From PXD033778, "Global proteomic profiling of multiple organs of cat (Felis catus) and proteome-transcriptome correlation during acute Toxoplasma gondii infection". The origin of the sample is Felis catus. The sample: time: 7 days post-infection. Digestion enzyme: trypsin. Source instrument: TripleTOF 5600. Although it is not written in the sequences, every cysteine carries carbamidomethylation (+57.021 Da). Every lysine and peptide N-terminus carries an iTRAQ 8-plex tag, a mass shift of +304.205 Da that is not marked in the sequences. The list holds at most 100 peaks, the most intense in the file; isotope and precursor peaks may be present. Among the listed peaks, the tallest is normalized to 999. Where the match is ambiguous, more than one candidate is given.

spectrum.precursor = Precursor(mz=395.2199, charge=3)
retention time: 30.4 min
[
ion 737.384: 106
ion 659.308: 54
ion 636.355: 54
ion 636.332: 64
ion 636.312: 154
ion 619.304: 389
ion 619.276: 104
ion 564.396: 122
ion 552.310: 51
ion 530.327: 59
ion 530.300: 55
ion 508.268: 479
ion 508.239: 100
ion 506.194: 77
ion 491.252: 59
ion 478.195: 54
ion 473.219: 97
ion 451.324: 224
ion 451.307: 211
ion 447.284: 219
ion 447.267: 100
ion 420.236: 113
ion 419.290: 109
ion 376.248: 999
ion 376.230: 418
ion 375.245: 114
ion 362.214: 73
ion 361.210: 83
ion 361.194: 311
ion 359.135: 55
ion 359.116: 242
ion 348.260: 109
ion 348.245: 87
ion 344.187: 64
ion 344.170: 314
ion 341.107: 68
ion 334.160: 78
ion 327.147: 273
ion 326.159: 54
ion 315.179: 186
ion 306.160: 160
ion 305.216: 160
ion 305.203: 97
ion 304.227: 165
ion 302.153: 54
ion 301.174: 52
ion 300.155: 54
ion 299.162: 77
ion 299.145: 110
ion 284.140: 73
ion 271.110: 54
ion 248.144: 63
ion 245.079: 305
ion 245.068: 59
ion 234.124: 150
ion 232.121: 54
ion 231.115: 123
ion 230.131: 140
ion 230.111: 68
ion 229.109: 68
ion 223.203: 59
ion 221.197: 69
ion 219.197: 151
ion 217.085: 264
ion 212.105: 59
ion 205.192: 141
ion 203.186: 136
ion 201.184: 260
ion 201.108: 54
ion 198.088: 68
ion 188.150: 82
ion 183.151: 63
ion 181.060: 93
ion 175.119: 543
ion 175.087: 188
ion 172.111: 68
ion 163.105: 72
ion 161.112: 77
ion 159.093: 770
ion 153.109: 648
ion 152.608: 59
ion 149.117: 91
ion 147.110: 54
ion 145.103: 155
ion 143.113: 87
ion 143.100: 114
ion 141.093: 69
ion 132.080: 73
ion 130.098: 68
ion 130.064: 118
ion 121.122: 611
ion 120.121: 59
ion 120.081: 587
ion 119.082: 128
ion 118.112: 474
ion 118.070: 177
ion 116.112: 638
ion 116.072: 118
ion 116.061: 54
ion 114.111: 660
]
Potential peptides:
#1 AATQFWR 99%
Modifications: only the fixed ones | Elemental formula: C48[13C]7H82N15[15N]O13 | Monoisotopic mass: 1182.6452 Da | Error: -6.2 ppm | Explained intensity: 41% | Bonds covered: 6 of 6 | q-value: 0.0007 | Protein match: Protein disulfide-isomerase (PDIA4, A0ABI8A4T8) | Position in protein: 579-585 | Protein's organism: Felis catus | Stretches of unproven order: none
Assigned peaks: [(114.111, "tag reporter"), (116.112, "tag reporter"), (118.112, "tag reporter"), (120.121, "tag reporter"), (121.122, "tag reporter"), (159.093, "immonium W"), (175.119, "y1"), (344.170, "y2-NH3"), (348.260, "a1"), (361.194, "y2"), (376.248, "b1"), (419.290, "a2"), (447.284, "b2"), (508.268, "y3"), (530.327, "b3-H2O"), (619.304, "y4-NH3"), (636.332, "y4"), (737.384, "y5")]